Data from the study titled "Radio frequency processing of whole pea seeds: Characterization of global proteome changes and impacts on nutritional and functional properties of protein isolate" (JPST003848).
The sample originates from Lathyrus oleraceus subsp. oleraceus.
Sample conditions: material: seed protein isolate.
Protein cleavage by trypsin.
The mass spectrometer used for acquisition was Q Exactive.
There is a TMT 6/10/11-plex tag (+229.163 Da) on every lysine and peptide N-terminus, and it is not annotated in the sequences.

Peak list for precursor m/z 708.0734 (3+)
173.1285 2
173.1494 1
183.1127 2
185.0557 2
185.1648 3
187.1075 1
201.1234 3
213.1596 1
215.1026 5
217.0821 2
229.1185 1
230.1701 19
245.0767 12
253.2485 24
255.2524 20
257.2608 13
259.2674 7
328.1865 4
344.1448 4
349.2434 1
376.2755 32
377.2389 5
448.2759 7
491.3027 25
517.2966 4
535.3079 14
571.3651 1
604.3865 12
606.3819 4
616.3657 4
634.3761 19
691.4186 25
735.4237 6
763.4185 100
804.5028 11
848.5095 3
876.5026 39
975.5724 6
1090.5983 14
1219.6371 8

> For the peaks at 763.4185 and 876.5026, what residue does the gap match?
A difference of 113.0841 is observed; it matches leucine or isoleucine (L/I), residue mass 113.0841.

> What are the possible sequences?
FASVEIVDEVISLDK, 0.99

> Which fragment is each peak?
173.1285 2 int IS-CO
173.1494 1 n/a
183.1127 2 int IS-H2O
185.0557 2 n/a
185.1648 3 int IV-CO
187.1075 1 int SV
201.1234 3 int IS
213.1596 1 int IV
215.1026 5 int VD
217.0821 2 int DE-CO
229.1185 1 int VE
230.1701 19 whole tag
245.0767 12 int DE
253.2485 24 n/a
255.2524 20 n/a
257.2608 13 n/a
259.2674 7 n/a
328.1865 4 int IVD
344.1448 4 int VDE
349.2434 1 a1
376.2755 32 y1
377.2389 5 b1
448.2759 7 b2
491.3027 25 y2
517.2966 4 b3-H2O
535.3079 14 b3
571.3651 1 n/a
604.3865 12 y3
606.3819 4 a4
616.3657 4 b4-H2O
634.3761 19 b4
691.4186 25 y4
735.4237 6 a5
763.4185 100 b5
804.5028 11 y5
848.5095 3 a6
876.5026 39 b6
975.5724 6 b7
1090.5983 14 b8
1219.6371 8 b9

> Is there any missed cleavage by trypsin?
There are none.